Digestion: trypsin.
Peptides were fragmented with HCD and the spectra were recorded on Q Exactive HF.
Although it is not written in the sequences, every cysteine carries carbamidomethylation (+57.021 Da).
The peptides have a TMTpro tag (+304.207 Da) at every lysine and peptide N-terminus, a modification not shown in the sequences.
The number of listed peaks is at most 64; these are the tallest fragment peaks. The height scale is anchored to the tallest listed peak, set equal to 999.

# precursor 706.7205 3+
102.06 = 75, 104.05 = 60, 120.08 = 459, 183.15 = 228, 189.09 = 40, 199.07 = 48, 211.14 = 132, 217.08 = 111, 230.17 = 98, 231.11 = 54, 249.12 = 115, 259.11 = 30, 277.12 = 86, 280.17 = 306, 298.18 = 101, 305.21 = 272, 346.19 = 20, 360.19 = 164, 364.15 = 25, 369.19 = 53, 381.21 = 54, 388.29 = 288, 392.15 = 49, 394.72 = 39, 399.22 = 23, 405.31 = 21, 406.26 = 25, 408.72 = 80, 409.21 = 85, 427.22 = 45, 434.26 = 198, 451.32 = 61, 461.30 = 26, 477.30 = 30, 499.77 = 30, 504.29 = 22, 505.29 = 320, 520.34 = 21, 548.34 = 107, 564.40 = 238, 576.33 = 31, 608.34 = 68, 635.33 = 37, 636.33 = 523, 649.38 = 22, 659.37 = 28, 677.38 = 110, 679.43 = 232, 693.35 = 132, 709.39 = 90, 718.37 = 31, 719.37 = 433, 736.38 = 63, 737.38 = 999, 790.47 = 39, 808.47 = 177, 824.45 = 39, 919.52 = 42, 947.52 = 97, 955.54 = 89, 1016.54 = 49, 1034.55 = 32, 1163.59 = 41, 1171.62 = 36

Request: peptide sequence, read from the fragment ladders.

Given a precursor m/z of 706.7205 and a charge of 3+, the neutral mass equals 2117.140 Da.

From a start of water plus a proton (19.018), the y ions read from the C-terminal end:
y2 564.40: +545.38 = possibly K(+304.21) + L/I
y3 679.43: +115.03 = D
y4 808.47: +129.04 = E
y5 955.54: +147.07 = F
y7 1171.62: +216.08 = possibly D + T, or E + S
Remaining mass between the last y ion and MH+: 946.53 = an unresolved gap

b ladder, starting at 1.007 for a proton, read from the N-terminus:
b1 434.26: +433.25 = E with the terminal +304.21
b2 505.29: +71.03 = A
b3 636.33: +131.04 = M
b4 737.38: +101.05 = T
b6 947.52: +210.14 = possibly L/I + P
b7 1034.55: +87.03 = S
b8 1163.59: +129.04 = E

What the steps support is EAMT{210.14}SEFED{545.38}; they leave the rest open.

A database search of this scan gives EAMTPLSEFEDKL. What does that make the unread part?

210.14 = PL (calculated 210.137)
545.38 = K[TMTpro]L (calculated 545.386)
Calculated mass 2117.121 Da; observed 2117.140 Da.

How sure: 0.90
Peak annotations: imm. E 102.06 | imm. M 104.05 | imm. F 120.08 | int(PL-CO) 183.15 | int(SE-CO) 189.09 | int(SE-H2O) 199.07 | int(PL) 211.14 | int(SE) 217.08 | int(EF-CO) 249.12 | int(EF-H2O) 259.11 | int(EF) 277.12 | int(PLS-H2O) 280.17 | int(PLS) 298.18 | intact tag 305.21 | int(SEF) 364.15 | int(FED) 392.15 | int(TPLS) 399.22 | a1+ 406.26 | int(PLSE) 427.22 | b1+ 434.26 | a2+ 477.30 | b2+ 505.29 | int(DK-CO) 520.34 | int(DK) 548.34 | y2+ 564.40 | a3+ 608.34 | b3+ 636.33 | int(EDK-H2O) 659.37 | int(EDK) 677.38 | y3+ 679.43 | a4+ 709.39 | b4-H2O+ 719.37 | b4+ 737.38 | y4-H2O+ 790.47 | y4+ 808.47 | int(FEDK) 824.45 | a6+ 919.52 | b6+ 947.52 | y5+ 955.54 | b7-H2O+ 1016.54 | b7+ 1034.55 | b8+ 1163.59 | y7+ 1171.62